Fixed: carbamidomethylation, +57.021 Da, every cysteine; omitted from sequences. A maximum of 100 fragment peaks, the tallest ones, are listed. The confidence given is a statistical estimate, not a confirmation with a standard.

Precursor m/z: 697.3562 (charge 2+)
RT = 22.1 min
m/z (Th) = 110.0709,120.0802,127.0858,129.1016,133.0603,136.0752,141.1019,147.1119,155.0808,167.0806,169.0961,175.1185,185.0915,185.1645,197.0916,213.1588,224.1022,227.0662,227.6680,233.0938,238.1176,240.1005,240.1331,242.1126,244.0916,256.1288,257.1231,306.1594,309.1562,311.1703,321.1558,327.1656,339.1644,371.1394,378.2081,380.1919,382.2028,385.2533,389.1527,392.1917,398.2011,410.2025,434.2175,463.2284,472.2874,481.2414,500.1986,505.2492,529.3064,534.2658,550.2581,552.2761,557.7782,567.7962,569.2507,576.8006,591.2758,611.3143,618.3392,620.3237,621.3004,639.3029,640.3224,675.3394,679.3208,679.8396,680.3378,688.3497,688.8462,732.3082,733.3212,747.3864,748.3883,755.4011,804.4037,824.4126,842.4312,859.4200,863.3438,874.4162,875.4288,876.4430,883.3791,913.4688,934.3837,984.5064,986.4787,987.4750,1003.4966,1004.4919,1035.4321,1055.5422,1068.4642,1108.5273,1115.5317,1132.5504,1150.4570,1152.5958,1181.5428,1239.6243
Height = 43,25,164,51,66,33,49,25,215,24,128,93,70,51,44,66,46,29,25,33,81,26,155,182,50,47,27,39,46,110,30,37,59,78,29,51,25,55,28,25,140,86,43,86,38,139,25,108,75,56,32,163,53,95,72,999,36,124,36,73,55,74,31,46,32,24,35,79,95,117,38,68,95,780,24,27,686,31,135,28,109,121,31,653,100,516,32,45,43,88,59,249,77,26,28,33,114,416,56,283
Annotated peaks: {"175.1185": "y1", "385.2533": "y3", "472.2874": "y4", "529.3064": "y5", "755.4011": "y7", "378.2081": "y7^2", "842.4312": "y8", "913.4688": "y9", "984.5064": "y10", "1055.5422": "y11", "1152.5958": "y12", "576.8006": "y12^2", "1239.6243": "y13", "620.3237": "y13^2", "155.0808": "b2", "242.1126": "b3", "339.1644": "b4", "410.2025": "b5", "481.2414": "b6", "552.2761": "b7", "639.3029": "b8", "824.4126": "y8-18", "567.7962": "y12-18^2", "611.3143": "y13-18^2", "224.1022": "b3-18", "321.1558": "b4-18", "392.1917": "b5-18", "463.2284": "b6-18", "534.2658": "b7-18", "621.3004": "b8-18", "127.0858": "a2", "311.1703": "a4", "688.3497": "precursor-18^2", "688.8462": "precursor-17^2", "141.1019": "int PA-28", "167.0806": "int PS-18", "169.0961": "int PA", "185.0915": "int PS", "238.1176": "int SPA-18", "240.1331": "int PAA", "256.1288": "int SPA", "327.1656": "int SPAA", "398.2011": "int PAAAS"}
Peptide candidates:
#1 GPSPAAASPEGSPLR (prob. 99%)
PTMs: none
Theoretical neutral mass: 1392.6997 Da
Backbone bonds with an ion: 11 of 14
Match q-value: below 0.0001
Source protein: GEM-interacting protein (GMIP, Q9P107)
Residues: 912-926
Protein's organism: Homo sapiens
Precursor neutral mass: 1392.698 Da

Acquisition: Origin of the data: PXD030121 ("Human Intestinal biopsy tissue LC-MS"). Biological source: Homo sapiens. The sample: material: colon biopsy tissue; clinical group: severe ulcerative colitis; treatment: none (no infliximab history). Protein digestion was performed with trypsin. Instrument: Orbitrap Exploris 480, HCD.